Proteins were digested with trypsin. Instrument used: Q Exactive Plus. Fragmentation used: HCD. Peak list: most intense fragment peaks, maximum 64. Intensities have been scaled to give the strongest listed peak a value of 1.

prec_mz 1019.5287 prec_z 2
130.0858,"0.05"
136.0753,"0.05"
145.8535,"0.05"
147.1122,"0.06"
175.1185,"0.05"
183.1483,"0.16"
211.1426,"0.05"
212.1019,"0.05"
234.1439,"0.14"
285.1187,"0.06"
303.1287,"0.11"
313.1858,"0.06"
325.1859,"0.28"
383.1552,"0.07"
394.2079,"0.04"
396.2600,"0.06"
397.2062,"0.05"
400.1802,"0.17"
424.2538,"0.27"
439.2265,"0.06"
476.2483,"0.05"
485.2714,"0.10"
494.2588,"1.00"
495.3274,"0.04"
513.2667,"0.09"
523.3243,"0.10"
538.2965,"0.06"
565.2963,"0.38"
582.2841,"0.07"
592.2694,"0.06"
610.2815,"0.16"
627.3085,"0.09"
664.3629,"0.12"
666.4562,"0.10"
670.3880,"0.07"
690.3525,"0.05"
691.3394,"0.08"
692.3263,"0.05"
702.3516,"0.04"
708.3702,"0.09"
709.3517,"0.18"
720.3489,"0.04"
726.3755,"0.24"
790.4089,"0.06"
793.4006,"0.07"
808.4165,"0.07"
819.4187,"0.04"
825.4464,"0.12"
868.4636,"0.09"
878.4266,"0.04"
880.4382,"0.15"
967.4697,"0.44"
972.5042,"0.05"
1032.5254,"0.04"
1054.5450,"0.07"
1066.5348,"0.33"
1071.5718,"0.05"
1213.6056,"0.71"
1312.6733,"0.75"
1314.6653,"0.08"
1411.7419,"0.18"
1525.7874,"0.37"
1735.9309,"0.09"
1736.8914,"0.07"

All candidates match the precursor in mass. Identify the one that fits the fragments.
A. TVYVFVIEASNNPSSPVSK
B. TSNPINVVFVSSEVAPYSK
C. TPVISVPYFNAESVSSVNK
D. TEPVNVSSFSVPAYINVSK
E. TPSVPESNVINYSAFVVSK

The answer is B, TSNPINVVFVSSEVAPYSK. b and y ions with a match: 2 for A, 24 for B, 1 for C, 2 for D and 2 for E.

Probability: 0.99
Fragment matches: 147.11 is y1 | 234.14 is y2 | 397.21 is y3 | 494.26 is y4 | 565.30 is y5 | 664.36 is y6 | 793.40 is y7 | 880.44 is y8 | 967.47 is y9 | 1066.53 is y10 | 1213.61 is y11 | 1312.67 is y12 | 1411.74 is y13 | 1525.79 is y14 | 1735.93 is y16 | 868.46 is y16(2+) | 303.13 is b3 | 400.18 is b4 | 513.27 is b5 | 627.31 is b6 | 726.38 is b7 | 825.45 is b8 | 972.50 is b9 | 1071.57 is b10 | 130.09 is y1-NH3 | 476.25 is y4-H2O | 285.12 is b3-H2O | 383.16 is b4-NH3 | 610.28 is b6-NH3 | 708.37 is b7-H2O | 709.35 is b7-NH3 | 808.42 is b8-NH3 | 1054.55 is b10-NH3 | 485.27 is a5 | 183.15 is int. PI-CO | 211.14 is int. PI | 212.10 is int. NP | 313.19 is int. NVV | 325.19 is int. NPI | 424.25 is int. PINV | 439.23 is int. NPIN | 523.32 is int. PINVV | 670.39 is int. PINVVF | 136.08 is Imm-Y